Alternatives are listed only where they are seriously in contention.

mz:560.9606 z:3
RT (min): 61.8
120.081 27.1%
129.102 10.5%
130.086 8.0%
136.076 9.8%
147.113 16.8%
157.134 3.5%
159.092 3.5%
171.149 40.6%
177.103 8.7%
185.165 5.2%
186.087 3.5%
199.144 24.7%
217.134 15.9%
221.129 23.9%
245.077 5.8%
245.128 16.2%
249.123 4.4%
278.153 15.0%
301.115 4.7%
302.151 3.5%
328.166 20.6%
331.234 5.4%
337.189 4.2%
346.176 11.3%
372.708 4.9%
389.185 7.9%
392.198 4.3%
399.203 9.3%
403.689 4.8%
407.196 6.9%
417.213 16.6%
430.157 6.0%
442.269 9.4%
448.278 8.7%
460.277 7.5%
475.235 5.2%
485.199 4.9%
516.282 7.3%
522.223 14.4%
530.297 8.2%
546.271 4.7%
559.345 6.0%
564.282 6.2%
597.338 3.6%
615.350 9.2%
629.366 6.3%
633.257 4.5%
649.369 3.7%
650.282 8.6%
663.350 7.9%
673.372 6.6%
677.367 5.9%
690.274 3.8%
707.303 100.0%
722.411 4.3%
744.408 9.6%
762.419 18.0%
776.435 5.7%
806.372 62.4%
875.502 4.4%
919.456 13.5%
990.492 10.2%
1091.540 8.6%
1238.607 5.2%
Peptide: VVFPFTAIVGQDEMK
ID confidence: 99%
Mods: none
Elemental formula: C78H121N17O22S
Theoretical neutral mass: 1679.8593 Da
Error: +0.4 ppm
Share of listed intensity explained: 79%
Backbone bonds with an ion: 12 of 14
Source protein: Magnesium-chelatase subunit ChlI (chlI, P51634)
Measured neutral mass: 1679.860 Da
Identified fragments:
147.113 y1
278.153 y2
407.196 y3
522.223 y4
650.282 y5
707.303 y6
806.372 y7
403.689 y7(2+)
919.456 y8
990.492 y9
1091.540 y10
546.271 y10(2+)
1238.607 y11
199.144 b2
762.419 b7
875.502 b8
129.102 y1-H2O
130.086 y1-NH3
389.185 y3-H2O
633.257 y5-NH3
690.274 y6-NH3
673.372 b6-H2O
744.408 b7-H2O
171.149 a2
186.087 internal GQ
217.134 internal FP-CO
221.129 internal FT-CO
245.077 internal DE
245.128 internal FP
249.123 internal FT
301.115 internal GQD
328.166 internal PFT-H2O
346.176 internal PFT
392.198 internal FPF
417.213 internal PFTA
430.157 internal GQDE
530.297 internal PFTAI
629.366 internal PFTAIV
120.081 imm F

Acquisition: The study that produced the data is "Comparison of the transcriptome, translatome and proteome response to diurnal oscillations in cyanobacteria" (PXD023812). Sample: Synechocystis sp. PCC 6803 substr. GT-I. Recorded for this sample: strain: PCC 6803 substrain GT-I; material: cells; medium: BG-11; setting: turbidostat photobioreactor, artificial day-night light regime, 7% CO2. Protease for the digest: trypsin. Instrument: Q Exactive HF (fragmentation by HCD).